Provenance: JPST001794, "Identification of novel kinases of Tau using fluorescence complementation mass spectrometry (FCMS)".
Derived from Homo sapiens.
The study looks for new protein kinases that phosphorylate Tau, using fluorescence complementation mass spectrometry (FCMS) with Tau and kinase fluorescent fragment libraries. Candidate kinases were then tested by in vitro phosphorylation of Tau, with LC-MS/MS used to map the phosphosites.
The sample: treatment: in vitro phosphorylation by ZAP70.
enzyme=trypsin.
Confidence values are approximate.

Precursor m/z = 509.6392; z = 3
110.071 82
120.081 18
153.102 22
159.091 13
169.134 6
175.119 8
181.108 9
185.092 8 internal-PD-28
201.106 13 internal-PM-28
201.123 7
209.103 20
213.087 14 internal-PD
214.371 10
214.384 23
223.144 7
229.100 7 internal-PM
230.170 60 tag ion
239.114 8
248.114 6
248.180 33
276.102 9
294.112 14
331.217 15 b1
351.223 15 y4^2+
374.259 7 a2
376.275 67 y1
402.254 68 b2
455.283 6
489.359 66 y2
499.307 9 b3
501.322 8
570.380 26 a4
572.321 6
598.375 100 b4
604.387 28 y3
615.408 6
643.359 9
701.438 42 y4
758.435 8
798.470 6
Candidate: (tmt)-TAPVPMPDLK(tmt) (0.99)
Mods: a TMT 6/10/11-plex tag on the N-terminus and a TMT 6/10/11-plex tag on K10
Theoretical neutral mass: 1525.8944 Da
Mass error: +0.9 ppm
Intensity explained: 61%
Bonds covered: 8 of 9
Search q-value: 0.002
Observed mass: 1525.896 Da